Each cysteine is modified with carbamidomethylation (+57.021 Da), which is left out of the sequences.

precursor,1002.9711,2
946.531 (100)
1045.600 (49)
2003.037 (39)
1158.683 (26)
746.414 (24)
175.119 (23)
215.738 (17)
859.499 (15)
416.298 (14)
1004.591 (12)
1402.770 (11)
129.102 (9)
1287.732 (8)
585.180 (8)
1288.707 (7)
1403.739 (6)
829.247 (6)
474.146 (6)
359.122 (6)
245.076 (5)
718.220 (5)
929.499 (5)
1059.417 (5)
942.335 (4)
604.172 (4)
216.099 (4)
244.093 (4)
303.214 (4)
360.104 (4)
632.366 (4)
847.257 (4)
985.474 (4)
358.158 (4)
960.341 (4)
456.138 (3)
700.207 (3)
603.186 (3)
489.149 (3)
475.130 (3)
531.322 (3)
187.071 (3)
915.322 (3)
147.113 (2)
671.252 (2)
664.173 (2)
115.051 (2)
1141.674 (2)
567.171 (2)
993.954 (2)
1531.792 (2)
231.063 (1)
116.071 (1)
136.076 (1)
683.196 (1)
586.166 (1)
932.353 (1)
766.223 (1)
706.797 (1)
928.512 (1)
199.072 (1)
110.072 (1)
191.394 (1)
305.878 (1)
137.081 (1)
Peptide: GGEDDEDELVSLNTDLKR (very strong, 99%)
Molecular formula: C81H133N23O36; Monoisotopic mass: 2003.9284 Da; Error: -0.4 ppm; Matched intensity: 75%; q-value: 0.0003; Protein match: Elongation factor Ts, mitochondrial (LOC100836461, I1HXX8); Protein positions: 314-331; Protein's organism: Brachypodium distachyon
Fragment ions:
115.051	b(2)
175.119	y(1)
187.071	internal GE
216.099	a(3)
231.063	internal DD
244.093	b(3)
245.076	internal ED
303.214	y(2)
358.158	internal DEL
359.122	b(4)
360.104	internal EDD
416.298	y(3)
456.138	b(5)-18
474.146	b(5)
475.130	internal DDED
489.149	internal EDDE
531.322	y(4)
585.180	b(6)-18
603.186	b(6)
632.366	y(5)
700.207	b(7)-18
718.220	b(7)
746.414	y(6)
829.247	b(8)-18
847.257	b(8)
859.499	y(7)
928.512	y(8)-18
929.499	y(8)-17
932.353	a(9)
942.335	b(9)-18
946.531	y(8)
960.341	b(9)
993.954	parent-18(2+)
1045.600	y(9)
1059.417	b(10)
1158.683	y(10)
1287.732	y(11)
1402.770	y(12)
1531.792	y(13)

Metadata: This one is from Brachypodium distachyon. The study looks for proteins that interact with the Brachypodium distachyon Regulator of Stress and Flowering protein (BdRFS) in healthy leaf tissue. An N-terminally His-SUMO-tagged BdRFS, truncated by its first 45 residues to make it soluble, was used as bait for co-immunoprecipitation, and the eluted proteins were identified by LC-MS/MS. The sample: material: leaf; health: healthy; extract: co-immunoprecipitation eluate, in-gel trypsin digest. Digestion of the proteins employed trypsin. Mass spectrometer used: Q Exactive HF. The software merged each recognised isotope cluster into one peak at charge 1.